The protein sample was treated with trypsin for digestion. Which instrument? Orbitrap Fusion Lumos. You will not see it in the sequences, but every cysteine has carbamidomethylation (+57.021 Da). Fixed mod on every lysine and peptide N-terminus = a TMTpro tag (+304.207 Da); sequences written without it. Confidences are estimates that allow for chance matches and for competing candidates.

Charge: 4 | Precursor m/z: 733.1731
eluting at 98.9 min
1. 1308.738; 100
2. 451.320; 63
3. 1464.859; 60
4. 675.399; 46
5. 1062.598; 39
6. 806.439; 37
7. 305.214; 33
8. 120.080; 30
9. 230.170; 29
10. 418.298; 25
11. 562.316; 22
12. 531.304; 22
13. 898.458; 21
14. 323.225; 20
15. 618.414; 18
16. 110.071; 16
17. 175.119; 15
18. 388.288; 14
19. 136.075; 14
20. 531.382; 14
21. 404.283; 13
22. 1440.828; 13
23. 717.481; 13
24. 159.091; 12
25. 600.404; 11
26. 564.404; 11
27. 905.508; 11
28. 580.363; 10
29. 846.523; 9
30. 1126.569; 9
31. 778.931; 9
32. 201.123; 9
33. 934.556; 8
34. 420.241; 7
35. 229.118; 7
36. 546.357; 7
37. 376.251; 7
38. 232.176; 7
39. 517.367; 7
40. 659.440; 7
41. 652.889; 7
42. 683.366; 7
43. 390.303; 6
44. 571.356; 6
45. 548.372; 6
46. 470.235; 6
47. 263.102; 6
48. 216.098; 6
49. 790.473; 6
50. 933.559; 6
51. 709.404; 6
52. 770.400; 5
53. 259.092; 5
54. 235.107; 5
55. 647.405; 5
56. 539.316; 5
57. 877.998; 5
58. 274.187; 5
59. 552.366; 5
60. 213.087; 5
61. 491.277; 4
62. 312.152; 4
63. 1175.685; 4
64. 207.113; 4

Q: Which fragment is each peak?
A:
451.320	y1+
580.363	y2+
709.404	y3+
571.356	y4++
652.889	y5++
778.931	y7++
877.998	y9++
418.298	b1+
531.382	b2+
618.414	b3+
717.481	b4+
846.523	b5+
1062.598	b7+
1175.685	b8+
600.404	b3-H2O+
390.303	a1+
110.071	imm(H)
136.075	imm(Y)
305.214	intact tag

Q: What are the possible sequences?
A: LISVETDIVVDHYKEEK
Confidence in the match: 0.99

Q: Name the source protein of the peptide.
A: Heat shock protein 75 kDa, mitochondrial (Trap1, Q9CQN1), residues 549 to 565.